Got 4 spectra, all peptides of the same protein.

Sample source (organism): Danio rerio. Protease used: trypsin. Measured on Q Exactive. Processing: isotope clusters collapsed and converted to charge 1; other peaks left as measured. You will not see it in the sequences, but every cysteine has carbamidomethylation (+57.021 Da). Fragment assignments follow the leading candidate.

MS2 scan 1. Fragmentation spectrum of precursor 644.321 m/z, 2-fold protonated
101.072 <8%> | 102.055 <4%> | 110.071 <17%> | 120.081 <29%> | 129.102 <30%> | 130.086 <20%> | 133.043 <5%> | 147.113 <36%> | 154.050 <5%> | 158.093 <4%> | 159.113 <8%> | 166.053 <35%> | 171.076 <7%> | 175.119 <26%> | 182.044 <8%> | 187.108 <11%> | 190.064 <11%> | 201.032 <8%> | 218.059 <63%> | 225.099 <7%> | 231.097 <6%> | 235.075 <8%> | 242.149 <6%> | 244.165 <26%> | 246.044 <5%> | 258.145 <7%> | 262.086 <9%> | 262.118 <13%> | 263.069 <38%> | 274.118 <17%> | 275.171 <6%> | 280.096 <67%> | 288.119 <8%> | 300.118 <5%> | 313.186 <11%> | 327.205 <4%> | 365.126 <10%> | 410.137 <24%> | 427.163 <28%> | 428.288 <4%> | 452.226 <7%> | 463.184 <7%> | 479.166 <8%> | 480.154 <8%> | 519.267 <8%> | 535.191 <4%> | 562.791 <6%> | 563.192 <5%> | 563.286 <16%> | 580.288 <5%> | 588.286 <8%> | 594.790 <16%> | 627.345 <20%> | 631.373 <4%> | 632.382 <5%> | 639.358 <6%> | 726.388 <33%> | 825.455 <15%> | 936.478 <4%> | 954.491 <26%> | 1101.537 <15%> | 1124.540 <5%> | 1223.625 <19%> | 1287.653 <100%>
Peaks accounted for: 101.072 (Imm-Q), 102.055 (Imm-E), 110.071 (Imm-H), 129.102 (y1-H2O), 130.086 (y1-NH3), 147.113 (y1), 159.113 (a2), 187.108 (b2), 258.145 (y2-NH3), 275.171 (y2), 452.226 (int SHNL), 463.184 (b4), 562.791 (y10-CH4SO++), 594.790 (y10++), 639.358 (y5), 726.388 (y6), 825.455 (y7), 936.478 (y8-H2O), 954.491 (y8), 1101.537 (y9)
Interpretation: VSM[Oxidation]EVSHNLQK [99%]

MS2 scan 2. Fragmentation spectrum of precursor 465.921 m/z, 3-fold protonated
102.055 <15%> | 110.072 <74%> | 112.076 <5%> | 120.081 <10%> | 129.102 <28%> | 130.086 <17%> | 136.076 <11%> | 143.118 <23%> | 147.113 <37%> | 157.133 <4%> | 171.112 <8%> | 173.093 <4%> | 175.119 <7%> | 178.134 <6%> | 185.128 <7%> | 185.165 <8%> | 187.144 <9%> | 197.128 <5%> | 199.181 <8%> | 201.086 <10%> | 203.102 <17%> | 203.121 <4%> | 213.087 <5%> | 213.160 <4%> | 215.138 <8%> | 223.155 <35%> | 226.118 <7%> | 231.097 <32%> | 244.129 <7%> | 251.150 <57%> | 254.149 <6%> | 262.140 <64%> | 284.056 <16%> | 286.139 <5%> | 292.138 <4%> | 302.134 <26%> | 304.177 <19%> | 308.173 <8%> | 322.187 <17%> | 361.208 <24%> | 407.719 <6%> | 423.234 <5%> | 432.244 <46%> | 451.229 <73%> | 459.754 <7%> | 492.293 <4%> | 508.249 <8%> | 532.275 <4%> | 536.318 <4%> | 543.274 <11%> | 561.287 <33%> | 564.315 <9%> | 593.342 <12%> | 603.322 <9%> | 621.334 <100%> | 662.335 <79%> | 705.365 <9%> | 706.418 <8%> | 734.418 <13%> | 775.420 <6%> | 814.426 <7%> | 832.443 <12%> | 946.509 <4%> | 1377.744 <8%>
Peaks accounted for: 102.055 (Imm-E), 110.072 (Imm-H), 129.102 (y1-H2O), 130.086 (y1-NH3), 143.118 (int LG-CO), 147.113 (y1), 157.133 (int LA-CO), 171.112 (int LG), 173.093 (int AE-CO), 185.128 (int LA), 187.144 (int LT-CO), 197.128 (int LT-H2O), 201.086 (int AE), 203.102 (int TE-CO), 213.087 (int TE-H2O), 215.138 (int LT), 223.155 (a2), 226.118 (b4++), 231.097 (int TE), 244.129 (y2-H2O), 251.150 (b2), 262.140 (y2), 286.139 (int AVD), 302.134 (int TEA), 304.177 (b3-H2O), 322.187 (b3), 361.208 (y3), 407.719 (y8-H2O++), 423.234 (a4), 432.244 (y4), 451.229 (b4), 536.318 (a5), 543.274 (y5-H2O), 561.287 (y5), 564.315 (b5), 593.342 (a6), 603.322 (b6-H2O), 621.334 (b6), 662.335 (y6), 734.418 (b7), 775.420 (y7), 814.426 (y8-H2O), 832.443 (y8)
Interpretation: HLAELGLTEAVDK [99%]

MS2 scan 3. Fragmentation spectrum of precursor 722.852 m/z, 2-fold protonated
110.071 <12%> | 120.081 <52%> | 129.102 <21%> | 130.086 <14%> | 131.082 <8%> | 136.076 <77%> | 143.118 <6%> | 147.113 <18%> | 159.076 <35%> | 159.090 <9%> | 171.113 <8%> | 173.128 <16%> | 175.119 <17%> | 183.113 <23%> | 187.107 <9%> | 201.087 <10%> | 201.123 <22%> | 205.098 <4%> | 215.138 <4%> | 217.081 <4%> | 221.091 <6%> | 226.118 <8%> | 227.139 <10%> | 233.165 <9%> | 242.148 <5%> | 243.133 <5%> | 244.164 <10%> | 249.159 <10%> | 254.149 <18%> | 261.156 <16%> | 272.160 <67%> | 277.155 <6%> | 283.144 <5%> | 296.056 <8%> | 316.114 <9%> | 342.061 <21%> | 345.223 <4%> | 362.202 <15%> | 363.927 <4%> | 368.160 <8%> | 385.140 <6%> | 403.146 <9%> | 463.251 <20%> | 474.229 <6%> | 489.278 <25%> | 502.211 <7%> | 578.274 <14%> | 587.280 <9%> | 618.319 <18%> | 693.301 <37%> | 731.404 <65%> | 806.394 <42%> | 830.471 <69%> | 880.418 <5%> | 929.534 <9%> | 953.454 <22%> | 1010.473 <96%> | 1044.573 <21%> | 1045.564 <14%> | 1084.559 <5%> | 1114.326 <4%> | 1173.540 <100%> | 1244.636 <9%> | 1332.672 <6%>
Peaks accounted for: 120.081 (Imm-F), 129.102 (y1-H2O), 130.086 (y1-NH3), 131.082 (a2), 136.076 (Imm-Y), 143.118 (int GI-CO), 147.113 (y1), 159.076 (b2), 171.113 (int GI), 205.098 (int GF), 217.081 (int DT), 221.091 (int YG), 244.164 (a3), 249.159 (int IY-CO), 254.149 (b3-H2O), 261.156 (y2), 272.160 (b3), 277.155 (int IY), 362.202 (y3), 368.160 (int YGF), 463.251 (y4), 474.229 (b5-H2O), 578.274 (y5), 587.280 (y10++), 693.301 (y6), 806.394 (y7), 953.454 (y8), 1010.473 (y9), 1173.540 (y10)
Interpretation: TGIYGFLDDTTNK [99%]

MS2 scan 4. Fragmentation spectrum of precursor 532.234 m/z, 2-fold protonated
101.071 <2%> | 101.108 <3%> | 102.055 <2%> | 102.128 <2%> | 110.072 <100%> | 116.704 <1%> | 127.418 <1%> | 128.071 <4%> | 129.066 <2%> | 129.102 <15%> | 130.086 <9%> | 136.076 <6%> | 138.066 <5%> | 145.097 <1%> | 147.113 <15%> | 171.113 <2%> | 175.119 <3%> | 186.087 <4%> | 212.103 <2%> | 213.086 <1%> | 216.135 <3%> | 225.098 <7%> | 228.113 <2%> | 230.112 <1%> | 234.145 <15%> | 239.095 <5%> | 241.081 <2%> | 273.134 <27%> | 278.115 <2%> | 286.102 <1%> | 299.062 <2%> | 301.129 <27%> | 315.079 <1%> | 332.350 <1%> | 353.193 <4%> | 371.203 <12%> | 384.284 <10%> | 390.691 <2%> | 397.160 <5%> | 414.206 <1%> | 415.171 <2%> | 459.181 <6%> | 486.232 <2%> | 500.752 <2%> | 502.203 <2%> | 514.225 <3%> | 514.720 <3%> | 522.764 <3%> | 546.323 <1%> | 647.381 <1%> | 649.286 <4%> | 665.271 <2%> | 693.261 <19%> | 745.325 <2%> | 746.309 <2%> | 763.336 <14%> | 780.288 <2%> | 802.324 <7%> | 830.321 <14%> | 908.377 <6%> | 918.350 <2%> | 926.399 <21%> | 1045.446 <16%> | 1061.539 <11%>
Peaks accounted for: 101.108 (Imm-K), 110.072 (Imm-H), 129.102 (y1-H2O), 130.086 (y1-NH3), 136.076 (Imm-Y), 147.113 (y1), 216.135 (y2-H2O), 225.098 (int HS), 234.145 (y2), 273.134 (a2), 278.115 (int YN), 301.129 (b2), 353.193 (y3-H2O), 371.203 (y3), 397.160 (b3-H2O), 415.171 (b3), 459.181 (b7++), 486.232 (y4), 665.271 (a5), 693.261 (b5), 745.325 (y6-H2O), 746.309 (y6-NH3), 763.336 (y6), 802.324 (a6), 830.321 (b6), 926.399 (y7)
Interpretation: HYNYDHSK [99%]

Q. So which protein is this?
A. Serpin H1 (serpinh1a, A8WFU6).

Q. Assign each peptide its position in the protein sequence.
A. HYNYDHSK (138-145), TGIYGFLDDTTNK (225-237), VSMEVSHNLQK (294-304), HLAELGLTEAVDK (305-317).

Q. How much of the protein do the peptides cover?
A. 11% (45 of 403 residues).